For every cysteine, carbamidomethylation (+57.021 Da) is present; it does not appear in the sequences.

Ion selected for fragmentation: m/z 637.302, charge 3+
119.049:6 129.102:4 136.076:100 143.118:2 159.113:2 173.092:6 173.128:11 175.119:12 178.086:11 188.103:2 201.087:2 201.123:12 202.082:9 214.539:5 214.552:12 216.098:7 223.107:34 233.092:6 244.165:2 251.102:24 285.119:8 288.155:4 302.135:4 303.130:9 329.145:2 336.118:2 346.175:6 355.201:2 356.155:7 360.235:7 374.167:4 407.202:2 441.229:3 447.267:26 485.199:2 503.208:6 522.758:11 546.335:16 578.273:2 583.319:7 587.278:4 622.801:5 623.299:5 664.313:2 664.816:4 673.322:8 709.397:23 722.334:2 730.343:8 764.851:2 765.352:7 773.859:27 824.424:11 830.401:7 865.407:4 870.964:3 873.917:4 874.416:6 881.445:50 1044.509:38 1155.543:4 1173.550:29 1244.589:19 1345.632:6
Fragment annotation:
136.076: Imm-Y
173.092: internal TA
173.128: internal SI-CO
175.119: y1
188.103: internal NT-CO
201.087: internal AE
201.123: internal SI
202.082: internal SN
216.098: internal NT
223.107: a2
233.092: b2-H2O
251.102: b2
285.119: internal SNT-H2O
288.155: internal SIS
302.135: internal TAE
303.130: internal SNT
336.118: internal YGD
346.175: b3-H2O
355.201: y6^2
360.235: y3
374.167: internal SNTA
441.229: y8^2
447.267: y4
522.758: y9^2
546.335: y5
578.273: y10-H2O^2
587.278: y10^2
622.801: y11^2
623.299: y11^2 iso1
664.313: y12-H2O^2
673.322: y12^2
709.397: y6
730.343: y13^2
764.851: y14-H2O^2
765.352: y14-NH3^2
773.859: y14^2
824.424: y7
830.401: y15^2
865.407: y16-NH3^2
873.917: y16^2
874.416: y16^2 iso1
881.445: y8
1044.509: y9
1155.543: y10-H2O
1173.550: y10
1244.589: y11
1345.632: y12
Likeliest peptide: YSISNTAEYGDYVSGKR [0.99]
PTMs: none
Molecular formula: C83H124N22O30
Explained intensity: 88%
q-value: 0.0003
Precursor neutral mass: 1908.884 Da

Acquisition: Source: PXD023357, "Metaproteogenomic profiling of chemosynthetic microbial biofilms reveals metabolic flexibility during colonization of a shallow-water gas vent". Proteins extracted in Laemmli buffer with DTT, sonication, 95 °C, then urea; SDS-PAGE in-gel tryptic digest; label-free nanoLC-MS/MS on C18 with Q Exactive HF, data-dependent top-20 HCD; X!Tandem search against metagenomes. The sample: organism: microbial mat metagenome (Epsilon- and Gammaproteobacteria); material: filamentous microbial biofilm; setting: shallow-water marine gas vent, about 3 m depth; extract: total protein, Laemmli buffer and urea, in-gel trypsin digest; method: label-free nanoLC-MS/MS, C18, Q Exactive HF, data-dependent acquisition. Protease used: trypsin.